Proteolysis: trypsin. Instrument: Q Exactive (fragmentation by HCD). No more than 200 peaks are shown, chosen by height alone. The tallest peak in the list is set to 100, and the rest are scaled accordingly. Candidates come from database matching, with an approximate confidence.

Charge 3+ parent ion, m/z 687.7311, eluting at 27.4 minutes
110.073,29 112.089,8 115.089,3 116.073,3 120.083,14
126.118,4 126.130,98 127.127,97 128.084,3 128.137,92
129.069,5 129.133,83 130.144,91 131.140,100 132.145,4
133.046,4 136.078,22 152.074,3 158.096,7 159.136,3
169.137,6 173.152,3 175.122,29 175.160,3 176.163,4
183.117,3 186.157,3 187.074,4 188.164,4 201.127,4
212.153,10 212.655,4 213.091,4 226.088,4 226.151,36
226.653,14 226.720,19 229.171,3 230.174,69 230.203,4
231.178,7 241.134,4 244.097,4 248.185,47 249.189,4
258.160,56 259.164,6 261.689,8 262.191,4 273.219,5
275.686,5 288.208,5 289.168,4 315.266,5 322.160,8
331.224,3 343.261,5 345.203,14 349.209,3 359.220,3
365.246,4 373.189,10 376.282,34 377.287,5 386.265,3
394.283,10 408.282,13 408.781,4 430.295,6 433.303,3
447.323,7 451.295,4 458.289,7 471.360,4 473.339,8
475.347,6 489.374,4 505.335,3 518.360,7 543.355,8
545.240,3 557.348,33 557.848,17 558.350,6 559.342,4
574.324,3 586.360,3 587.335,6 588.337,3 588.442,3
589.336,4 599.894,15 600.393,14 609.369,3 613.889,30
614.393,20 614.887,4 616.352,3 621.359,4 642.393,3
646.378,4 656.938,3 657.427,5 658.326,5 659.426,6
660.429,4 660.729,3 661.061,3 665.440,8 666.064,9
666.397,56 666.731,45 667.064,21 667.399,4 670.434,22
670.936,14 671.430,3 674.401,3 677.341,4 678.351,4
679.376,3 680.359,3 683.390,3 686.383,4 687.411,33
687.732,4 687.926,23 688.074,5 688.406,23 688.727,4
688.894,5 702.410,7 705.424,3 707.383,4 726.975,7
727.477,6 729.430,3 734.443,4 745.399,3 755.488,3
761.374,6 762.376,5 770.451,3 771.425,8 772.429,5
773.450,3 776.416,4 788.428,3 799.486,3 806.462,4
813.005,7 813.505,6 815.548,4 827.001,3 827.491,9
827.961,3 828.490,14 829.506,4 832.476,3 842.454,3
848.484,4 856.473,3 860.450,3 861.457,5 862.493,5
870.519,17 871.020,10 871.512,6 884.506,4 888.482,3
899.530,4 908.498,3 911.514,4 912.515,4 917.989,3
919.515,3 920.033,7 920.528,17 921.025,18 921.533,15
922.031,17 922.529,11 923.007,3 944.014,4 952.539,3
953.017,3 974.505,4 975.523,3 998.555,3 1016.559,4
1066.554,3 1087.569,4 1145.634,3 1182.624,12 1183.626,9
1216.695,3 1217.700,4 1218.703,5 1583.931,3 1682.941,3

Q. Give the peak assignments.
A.
- y1, 175.122
- y2, 322.160
- b1, 345.203
- b2, 458.289
- b3, 815.548
- b3++, 408.282
- b6++, 557.348
- b7++, 613.889
- b8++, 670.434
- b9++, 726.975
- b10++, 755.488
- b11++, 813.005
- b12++, 870.519
- y1-NH3, 158.096
- y2-CH4SO, 258.160
- y3-CH4SO, 373.189
- y5-CH4SO, 545.240
- y6-CH4SO, 658.326
- y8-CH4SO, 884.506
- y9-CH4SO, 998.555
- y11-CH4SO, 1182.624
- a2, 430.295
- prec-CH4SO+++, 666.397
- prec+++, 687.732
- Imm-R-NH3, 112.089
- tag ion, 230.174
- reporter, 126.118
- reporter, 126.130
- reporter, 127.127
- reporter, 128.137
- reporter, 129.133
- reporter, 130.144
- reporter, 131.140
- reporter iso1, 132.145
- tag ion iso1, 231.178
- y2-CH4SO iso1, 259.164
- b3++ iso1, 408.781
- b6++ iso1, 557.848
- b6++ iso2, 558.350
- b7++ iso1, 614.393
- b7++ iso2, 614.887
- prec-CH4SO+++ iso1, 666.731
- prec-CH4SO+++ iso2, 667.064
- prec-CH4SO+++ iso3, 667.399
- b8++ iso1, 670.936
- b8++ iso2, 671.430
- prec+++ iso1, 688.074
- b9++ iso1, 727.477
- b11++ iso1, 813.505
- b12++ iso1, 871.020
- b12++ iso2, 871.512
- y11-CH4SO iso1, 1183.626

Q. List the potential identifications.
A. (+229.16)-DLK(+229.16)PSNILLGDDM(+15.99)R, 99%

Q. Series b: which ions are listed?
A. b1, b2, b3, b6, b7, b8, b9, b10, b11 and b12.